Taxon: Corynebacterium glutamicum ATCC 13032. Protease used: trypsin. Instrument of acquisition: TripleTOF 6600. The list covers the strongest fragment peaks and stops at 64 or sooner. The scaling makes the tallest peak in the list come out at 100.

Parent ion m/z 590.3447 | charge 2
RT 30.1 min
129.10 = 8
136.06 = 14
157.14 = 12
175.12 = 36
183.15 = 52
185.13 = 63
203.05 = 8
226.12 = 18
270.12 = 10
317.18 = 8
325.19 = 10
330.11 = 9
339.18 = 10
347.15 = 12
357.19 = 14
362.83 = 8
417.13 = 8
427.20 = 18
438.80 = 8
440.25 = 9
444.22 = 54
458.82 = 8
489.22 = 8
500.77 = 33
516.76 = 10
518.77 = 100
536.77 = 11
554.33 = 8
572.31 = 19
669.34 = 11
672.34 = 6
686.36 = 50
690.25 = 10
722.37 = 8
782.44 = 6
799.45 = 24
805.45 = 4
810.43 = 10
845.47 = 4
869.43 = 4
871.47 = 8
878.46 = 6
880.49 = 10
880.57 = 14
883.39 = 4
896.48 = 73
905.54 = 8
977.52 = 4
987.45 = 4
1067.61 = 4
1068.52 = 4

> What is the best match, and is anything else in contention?
IAVPINKPGDR
Probability: 0.99
Could also be: -

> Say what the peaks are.
y1 +R 175.12 | y4 +PGD 444.22 | y5 +K 572.31 | y6 +N 686.36 | y7 +I 799.45 | y8 +P 896.48 | b2 +IA 185.13 | y4-NH3 427.20 | y6-NH3 669.34 | y8-NH3++ 440.25 | int(PIN) 325.19

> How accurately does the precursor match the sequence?
Using the theoretical m/z of 590.3459, one obtains an error of -2.0 ppm.